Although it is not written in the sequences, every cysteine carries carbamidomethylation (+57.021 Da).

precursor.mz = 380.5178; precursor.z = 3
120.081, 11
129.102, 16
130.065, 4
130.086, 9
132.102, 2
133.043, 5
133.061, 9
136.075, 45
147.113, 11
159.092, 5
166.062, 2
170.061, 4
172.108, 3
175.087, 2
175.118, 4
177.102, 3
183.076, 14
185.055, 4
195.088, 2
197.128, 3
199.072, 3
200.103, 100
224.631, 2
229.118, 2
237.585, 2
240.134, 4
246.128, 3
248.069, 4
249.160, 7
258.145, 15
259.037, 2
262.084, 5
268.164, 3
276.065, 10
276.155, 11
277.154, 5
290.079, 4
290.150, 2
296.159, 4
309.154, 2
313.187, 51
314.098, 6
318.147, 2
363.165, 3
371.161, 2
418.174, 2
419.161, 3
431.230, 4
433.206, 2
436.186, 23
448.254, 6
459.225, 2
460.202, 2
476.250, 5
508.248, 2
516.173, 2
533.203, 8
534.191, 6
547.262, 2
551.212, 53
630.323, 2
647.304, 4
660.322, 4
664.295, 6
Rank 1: AQLYIDCEK
Assignment confidence: 99%
Modifications: only the fixed ones | Formula: C49H78N12O17S | Calculated monoisotopic mass: 1138.5329 Da | Error: -1.1 ppm | Share of listed intensity explained: 79% | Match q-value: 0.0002 | Protein match: Thrombospondin-1 (THBS1, P07996) | Species: Homo sapiens | Order taken from the database: A1-Q2
Annotation:
200.103  b2
551.212  y4
313.187  b3
136.075  Imm-Y
436.186  y3
129.102  y1-H2O
258.145  y2-H2O
183.076  b2-NH3
147.113  y1
276.155  y2
276.065  int(DC)
130.086  y1-NH3
533.203  y4-H2O
249.160  int(LY-CO)
448.254  a4
534.191  y4-NH3
664.295  y5
476.250  b4
277.154  int(LY)
262.084  int(CE-CO)
133.043  Imm-C(cam)
296.159  b3-NH3
290.079  int(CE)
248.069  int(DC-CO)
419.161  y3-NH3
172.108  a2
418.174  y3-H2O
459.225  b4-NH3
229.118  int(ID)

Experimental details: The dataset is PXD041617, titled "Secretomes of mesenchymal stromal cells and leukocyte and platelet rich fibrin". Organism of origin: Homo sapiens. Proteins were subjected to digestion with trypsin. Instrument used: LTQ Orbitrap Elite. Fragmentation used: HCD.